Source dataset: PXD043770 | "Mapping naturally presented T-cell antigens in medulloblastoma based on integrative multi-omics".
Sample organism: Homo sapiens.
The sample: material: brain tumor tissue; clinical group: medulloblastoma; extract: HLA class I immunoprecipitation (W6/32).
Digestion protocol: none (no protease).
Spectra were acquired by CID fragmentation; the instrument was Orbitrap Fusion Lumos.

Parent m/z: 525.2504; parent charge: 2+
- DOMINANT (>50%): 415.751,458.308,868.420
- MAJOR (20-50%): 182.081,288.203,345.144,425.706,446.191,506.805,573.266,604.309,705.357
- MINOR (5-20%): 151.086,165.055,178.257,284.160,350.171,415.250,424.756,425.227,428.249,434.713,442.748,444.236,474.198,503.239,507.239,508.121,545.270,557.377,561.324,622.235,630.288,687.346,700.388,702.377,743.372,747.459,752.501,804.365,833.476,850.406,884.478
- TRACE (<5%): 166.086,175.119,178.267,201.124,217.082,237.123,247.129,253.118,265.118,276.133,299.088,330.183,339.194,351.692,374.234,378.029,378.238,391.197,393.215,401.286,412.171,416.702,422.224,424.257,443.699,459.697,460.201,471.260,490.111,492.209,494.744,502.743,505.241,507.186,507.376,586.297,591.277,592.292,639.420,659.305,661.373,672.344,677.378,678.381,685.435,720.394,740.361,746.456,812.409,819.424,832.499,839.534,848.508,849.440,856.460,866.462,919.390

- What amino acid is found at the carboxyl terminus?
  Tyrosine (Y)

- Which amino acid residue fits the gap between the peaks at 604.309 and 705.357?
  The peaks are 101.048 apart, matching threonine (T) with residue mass 101.048.

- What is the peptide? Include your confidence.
  QVYGGVTYY
Chance of being right: 0.99
Alternative assignments: none

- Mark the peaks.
  182.081	y1
345.144	y2
391.197	b3
446.191	y3
505.241	b5
586.297	b6-18
604.309	b6
659.305	y6
687.346	b7-18
705.357	b7
850.406	b8-18
868.420	b8
Another precursor seems to contribute: SEIKLEPSF (2+), giving y1 166.086, b2 217.082, y2 253.118, y3 350.171, b6 700.388, y6 720.394, y7 833.476, b8 884.478